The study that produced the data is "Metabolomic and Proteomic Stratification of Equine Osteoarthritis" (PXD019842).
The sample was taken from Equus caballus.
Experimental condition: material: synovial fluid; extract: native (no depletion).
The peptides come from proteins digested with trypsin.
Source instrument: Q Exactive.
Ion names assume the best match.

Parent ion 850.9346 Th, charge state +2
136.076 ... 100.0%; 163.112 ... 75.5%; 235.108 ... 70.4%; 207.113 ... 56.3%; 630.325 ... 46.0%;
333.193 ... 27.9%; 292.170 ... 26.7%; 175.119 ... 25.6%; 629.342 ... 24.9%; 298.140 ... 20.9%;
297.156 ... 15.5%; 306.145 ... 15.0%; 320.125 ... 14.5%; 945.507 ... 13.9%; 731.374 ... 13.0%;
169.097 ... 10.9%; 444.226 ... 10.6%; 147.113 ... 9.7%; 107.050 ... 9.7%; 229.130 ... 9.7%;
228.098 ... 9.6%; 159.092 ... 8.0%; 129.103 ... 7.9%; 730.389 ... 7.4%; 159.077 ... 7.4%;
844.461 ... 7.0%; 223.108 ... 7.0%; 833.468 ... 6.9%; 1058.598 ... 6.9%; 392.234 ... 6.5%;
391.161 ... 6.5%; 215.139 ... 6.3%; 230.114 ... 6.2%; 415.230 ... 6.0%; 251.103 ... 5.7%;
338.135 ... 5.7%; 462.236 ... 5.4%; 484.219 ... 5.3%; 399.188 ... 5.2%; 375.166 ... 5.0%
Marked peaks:
- y1-18, 129.103
- imm(Y), 136.076
- y1, 147.113
- AS internal, 159.077
- imm(W), 159.092
- PA internal, 169.097
- a2, 207.113
- LT internal, 215.139
- SY-28 internal, 223.108
- AAS internal, 230.114
- b2, 235.108
- SY internal, 251.103
- PAQ(deam) internal, 298.140
- b3, 306.145
- SSY-18 internal, 320.125
- y2, 333.193
- SSY internal, 338.135
- b4-18, 375.166
- TPAQ(deam) internal, 399.188
- y3-18, 444.226
- y3, 462.236
- PAQ(deam)W internal, 484.219
- y5, 630.325
- y6, 731.374
- y7, 844.461
- y8, 945.507
- y9, 1058.598
Hits:
1) YAASSYLTLTPAQ(deam)WK (confidence 0.99)
Modifications: deamidation on Q13
Chemical formula: C80H117N17O24
Monoisotopic mass: 1699.8457 Da
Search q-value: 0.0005
Protein's organism: Equus caballus
Residues the ladder does not order: Y1-A2, S4-Y6, P11-A12